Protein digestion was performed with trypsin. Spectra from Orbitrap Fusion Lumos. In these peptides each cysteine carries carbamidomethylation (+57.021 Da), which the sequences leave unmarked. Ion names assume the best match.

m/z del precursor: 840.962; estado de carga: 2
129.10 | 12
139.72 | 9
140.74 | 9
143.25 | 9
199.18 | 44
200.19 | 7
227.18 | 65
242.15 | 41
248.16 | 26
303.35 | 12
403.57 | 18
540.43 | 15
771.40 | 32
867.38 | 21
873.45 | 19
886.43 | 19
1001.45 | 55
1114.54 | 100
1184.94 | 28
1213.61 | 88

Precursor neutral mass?
With 1.00728 as the proton mass, (m/z − 1.00728) × 2 = 1679.909 Da.

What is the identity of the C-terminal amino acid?
It is lysine (K).

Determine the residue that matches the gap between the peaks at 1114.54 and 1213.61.
It works out to 99.07, which fits valine (V) (residue mass 99.07).

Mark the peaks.
| m/z | ion |
|---|---|
| 248.16 | y2 |
| 771.40 | y7 |
| 886.43 | y8 |
| 1001.45 | y9 |
| 1114.54 | y10 |
| 1213.61 | y11 |
| 227.18 | b2 |
| 129.10 | y1-H2O |
| 199.18 | a2 |
| 242.15 | LQ internal |
| 200.19 | a2+i |

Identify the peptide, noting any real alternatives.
{"ILLQVLDDGHLTDTK": 0.99}